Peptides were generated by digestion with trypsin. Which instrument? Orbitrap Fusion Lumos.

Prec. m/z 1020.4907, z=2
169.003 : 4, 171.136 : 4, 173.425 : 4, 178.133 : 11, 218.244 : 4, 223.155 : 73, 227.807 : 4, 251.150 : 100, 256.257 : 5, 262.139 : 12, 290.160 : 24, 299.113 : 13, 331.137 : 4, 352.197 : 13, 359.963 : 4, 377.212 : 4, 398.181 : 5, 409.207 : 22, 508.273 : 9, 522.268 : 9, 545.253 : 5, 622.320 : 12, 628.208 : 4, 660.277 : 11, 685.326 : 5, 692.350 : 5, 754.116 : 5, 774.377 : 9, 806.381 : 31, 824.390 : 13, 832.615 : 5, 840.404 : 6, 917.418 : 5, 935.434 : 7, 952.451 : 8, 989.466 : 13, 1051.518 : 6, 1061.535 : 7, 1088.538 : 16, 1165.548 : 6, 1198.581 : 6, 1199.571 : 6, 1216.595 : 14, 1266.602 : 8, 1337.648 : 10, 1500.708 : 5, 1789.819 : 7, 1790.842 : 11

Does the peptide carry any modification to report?
Yes; oxidation on W12.

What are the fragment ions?
262.139 (y2 +DK) | 409.207 (y3 +F) | 508.273 (y4 +V) | 622.320 (y5 +N) | 824.390 (y6 +W(+15.99)) | 952.451 (y7 +Q) | 1051.518 (y8 +V) | 1266.602 (y10 +TN) | 1337.648 (y11 +A) | 1500.708 (y12 +Y) | 1789.819 (y15 +TST) | 251.150 (b2 +HL) | 352.197 (b3 +T) | 774.377 (b7) | 989.466 (b9 +TN) | 1088.538 (b10 +V) | 1216.595 (b11 +Q) | 806.381 (y6-H2O) | 522.268 (b5-H2O) | 685.326 (b6-H2O) | 1198.581 (b11-H2O) | 1199.571 (b11-NH3) | 223.155 (a2) | 331.137 (int(QW(+15.99)))

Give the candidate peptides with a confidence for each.
1. HLTSTYATNVQW(+15.99)NVFDK (90%)

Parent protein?
SusC-like TonB-dependent receptor (Fjoh_0736, A5FLZ8), residues 546 to 562.